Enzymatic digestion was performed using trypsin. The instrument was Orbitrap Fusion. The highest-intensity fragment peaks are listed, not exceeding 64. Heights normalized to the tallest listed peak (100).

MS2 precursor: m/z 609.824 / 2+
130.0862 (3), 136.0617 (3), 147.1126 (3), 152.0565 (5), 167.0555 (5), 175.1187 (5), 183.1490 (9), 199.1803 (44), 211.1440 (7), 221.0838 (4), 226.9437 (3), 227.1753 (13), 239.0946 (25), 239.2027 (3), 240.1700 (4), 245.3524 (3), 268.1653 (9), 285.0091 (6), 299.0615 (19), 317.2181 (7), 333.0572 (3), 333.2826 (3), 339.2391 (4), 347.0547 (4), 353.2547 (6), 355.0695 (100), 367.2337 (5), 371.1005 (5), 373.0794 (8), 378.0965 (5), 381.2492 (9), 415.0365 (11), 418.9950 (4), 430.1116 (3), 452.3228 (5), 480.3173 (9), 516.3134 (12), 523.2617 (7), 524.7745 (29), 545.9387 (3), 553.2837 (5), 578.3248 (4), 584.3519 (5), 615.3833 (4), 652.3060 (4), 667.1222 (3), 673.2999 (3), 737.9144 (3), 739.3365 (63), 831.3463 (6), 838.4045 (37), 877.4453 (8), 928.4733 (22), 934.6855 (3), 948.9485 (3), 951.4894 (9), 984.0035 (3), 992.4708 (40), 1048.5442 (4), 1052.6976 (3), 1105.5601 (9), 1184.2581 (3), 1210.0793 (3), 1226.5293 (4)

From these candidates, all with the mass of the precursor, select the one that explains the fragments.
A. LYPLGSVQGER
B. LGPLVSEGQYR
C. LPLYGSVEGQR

Candidate B, LGPLVSEGQYR. b and y ions that find a matching peak: 3 for A, 13 for B and 4 for C.

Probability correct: 0.90
Matched peaks: 175.1187: y1, 240.1700: a3, 268.1653: b3, 353.2547: a4, 367.2337: int. GPLV, 381.2492: b4, 452.3228: a5, 480.3173: b5, 523.2617: y4, 524.7745: y9²⁺, 553.2837: y10²⁺, 652.3060: y5, 739.3365: y6, 838.4045: y7, 951.4894: y8, 1048.5442: y9, 1105.5601: y10